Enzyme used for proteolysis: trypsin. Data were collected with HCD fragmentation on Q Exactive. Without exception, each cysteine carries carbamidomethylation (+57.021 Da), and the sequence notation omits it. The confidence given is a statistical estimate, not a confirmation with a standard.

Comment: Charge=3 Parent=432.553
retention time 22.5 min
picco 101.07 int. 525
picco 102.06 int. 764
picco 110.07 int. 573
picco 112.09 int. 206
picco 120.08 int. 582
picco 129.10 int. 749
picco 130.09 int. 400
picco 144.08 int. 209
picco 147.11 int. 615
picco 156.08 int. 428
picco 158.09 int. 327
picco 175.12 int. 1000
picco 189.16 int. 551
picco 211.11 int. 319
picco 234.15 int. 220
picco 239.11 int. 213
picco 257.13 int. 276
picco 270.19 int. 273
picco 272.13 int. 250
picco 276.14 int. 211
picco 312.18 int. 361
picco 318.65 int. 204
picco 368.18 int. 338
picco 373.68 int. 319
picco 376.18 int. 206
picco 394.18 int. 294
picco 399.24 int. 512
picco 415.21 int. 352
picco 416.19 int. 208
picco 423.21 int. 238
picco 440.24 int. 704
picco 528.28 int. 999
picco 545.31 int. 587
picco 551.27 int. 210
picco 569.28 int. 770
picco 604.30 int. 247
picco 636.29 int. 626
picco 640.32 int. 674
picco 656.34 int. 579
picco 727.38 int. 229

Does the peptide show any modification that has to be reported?
No, there is none to report.

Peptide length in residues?
11 amino acid residues.

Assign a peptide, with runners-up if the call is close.
1. QELDVAAEQHR, 0.90

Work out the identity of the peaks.
175.12 = y1, 312.18 = y2, 440.24 = y3, 569.28 = y4, 640.32 = y5, 158.09 = y1-NH3, 423.21 = y3-NH3, 551.27 = y4-H2O, 276.14 = y4-H2O++, 101.07 = a1, 272.13 = int(AAE), 102.06 = E immonium, 110.07 = H immonium, 112.09 = R-NH3 immonium

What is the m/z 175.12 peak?
m/z: 175.12 | Ion: y1 | Description: the last residue (R), charge 1+

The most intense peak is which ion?
What appears at m/z 175.12 is y1, namely the last residue (R), charge 1+.